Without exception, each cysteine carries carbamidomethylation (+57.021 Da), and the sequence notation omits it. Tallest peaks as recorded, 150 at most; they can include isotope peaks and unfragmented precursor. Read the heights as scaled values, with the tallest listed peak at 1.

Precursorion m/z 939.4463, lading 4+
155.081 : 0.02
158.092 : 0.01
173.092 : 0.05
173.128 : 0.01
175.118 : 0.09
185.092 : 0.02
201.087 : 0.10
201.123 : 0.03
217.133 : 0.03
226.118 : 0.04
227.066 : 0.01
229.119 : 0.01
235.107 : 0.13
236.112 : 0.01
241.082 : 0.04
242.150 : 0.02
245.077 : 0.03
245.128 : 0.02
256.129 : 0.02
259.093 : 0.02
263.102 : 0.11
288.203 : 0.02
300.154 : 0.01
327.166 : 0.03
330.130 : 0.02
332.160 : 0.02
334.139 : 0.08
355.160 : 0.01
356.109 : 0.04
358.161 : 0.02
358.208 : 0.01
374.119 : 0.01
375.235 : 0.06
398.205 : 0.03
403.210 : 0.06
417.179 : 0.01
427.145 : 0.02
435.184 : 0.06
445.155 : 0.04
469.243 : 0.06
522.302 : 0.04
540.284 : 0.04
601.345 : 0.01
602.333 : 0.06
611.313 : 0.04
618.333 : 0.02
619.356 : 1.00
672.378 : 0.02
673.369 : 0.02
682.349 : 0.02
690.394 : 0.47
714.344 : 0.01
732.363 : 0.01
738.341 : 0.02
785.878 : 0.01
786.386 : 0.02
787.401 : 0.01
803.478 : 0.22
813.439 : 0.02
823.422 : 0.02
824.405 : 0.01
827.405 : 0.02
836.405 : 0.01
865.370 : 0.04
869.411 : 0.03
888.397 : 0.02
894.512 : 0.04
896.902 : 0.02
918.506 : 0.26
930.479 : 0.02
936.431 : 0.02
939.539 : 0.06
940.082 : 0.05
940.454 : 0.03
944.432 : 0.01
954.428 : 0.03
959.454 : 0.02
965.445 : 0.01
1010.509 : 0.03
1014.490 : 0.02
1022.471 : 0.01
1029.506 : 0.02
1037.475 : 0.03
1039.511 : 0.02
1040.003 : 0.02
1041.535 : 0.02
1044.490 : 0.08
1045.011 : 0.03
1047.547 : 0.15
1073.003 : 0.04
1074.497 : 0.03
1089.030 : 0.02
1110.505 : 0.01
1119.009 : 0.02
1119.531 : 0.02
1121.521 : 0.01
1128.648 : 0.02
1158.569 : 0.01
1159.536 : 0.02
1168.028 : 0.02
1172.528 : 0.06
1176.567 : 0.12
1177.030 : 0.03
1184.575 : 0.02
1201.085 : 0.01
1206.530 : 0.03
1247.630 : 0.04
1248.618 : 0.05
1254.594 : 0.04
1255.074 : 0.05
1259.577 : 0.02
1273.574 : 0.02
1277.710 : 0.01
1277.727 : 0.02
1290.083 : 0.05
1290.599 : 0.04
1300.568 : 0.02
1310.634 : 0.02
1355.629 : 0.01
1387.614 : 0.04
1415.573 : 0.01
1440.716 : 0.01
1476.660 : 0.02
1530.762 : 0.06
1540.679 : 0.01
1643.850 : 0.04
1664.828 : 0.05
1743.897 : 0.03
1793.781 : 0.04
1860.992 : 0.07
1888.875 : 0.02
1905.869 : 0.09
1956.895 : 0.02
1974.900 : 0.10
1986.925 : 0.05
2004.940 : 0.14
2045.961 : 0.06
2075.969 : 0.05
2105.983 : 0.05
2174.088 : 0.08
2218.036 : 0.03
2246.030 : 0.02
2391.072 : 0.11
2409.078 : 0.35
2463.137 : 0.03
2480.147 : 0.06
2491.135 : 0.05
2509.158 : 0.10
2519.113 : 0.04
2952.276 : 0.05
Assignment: DFATPSLHTSDQSPGNHLVTMDGVAEEDLAPFSLR [almost certain, 99%]
Mods: none
Chemical formula: C162H248N44O57S
Theoretical neutral mass: 3753.7581 Da
Explained intensity: 64%
Protein: E3 ubiquitin-protein ligase RNF213 (Rnf213, A0A9J7H2D3)
Location: 2285-2319
Precursor neutral mass: 3753.756 Da
Stretches of unproven order: D1-F2, P5-L7, T9-D11, P14-H17, D22-G23
Marked peaks:
y5: 619.356
y6: 690.394
b23: 2409.078
y8: 918.506
y7: 803.478
y9: 1047.547
b19: 2004.940
a2: 235.107
b2: 263.102
b23-H2O: 2391.072
int. AE: 201.087
y1: 175.118
b18: 1905.869
b20-H2O^2: 1044.490
b3: 334.139
y5-NH3: 602.333
b4: 435.184
b11: 1172.528
y3: 375.235
int. AT: 173.092
b25^2: 1290.083
b24-NH3: 2491.135
b28: 2952.276
b19-H2O: 1986.925
b20: 2105.983
int. AEED: 445.155
int. EED-H2O: 356.109
y4: 522.302
y11: 1247.630
b13: 1387.614
int. EE-H2O: 241.082
b8: 869.411
int. PF-CO: 217.133
int. SL: 201.123
int. ED: 245.077
int. PG: 155.081
int. PFS: 332.160
y6-NH3: 673.369
b28^2: 1476.660
int. PF: 245.128
y2: 288.203
int. AEE: 330.130
b22-NH3^2: 1168.028
int. PGNHLV: 618.333
int. EE: 259.093
b12: 1300.568
y22^2: 1184.575
int. PS: 185.092
int. EDL: 358.161
y6-H2O: 672.378
b21^2: 1119.009
b17^2: 896.902
y10-H2O: 1158.569
b4-H2O: 417.179
int. VAE: 300.154
int. DL: 229.119
b29^3: 1022.471
a2 M+1: 236.112
int. EED: 374.119
b7-H2O: 714.344
b21-NH3^2: 1110.505
b18-H2O^2: 944.432
y1-NH3: 158.092
int. ED-H2O: 227.066
b7: 732.363
y3-NH3: 358.208
y5-H2O: 601.345
int. SL-CO: 173.128

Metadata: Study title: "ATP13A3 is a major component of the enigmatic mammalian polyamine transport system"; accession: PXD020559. The biological source of the sample is Cricetulus griseus. Conditions of this sample: strain: CHO cells; material: cells; extract: membrane fraction. Digest: trypsin. The instrument used was Q Exactive HF. Fragment m/z values are singly charged equivalents where a charge could be assigned, and as recorded otherwise.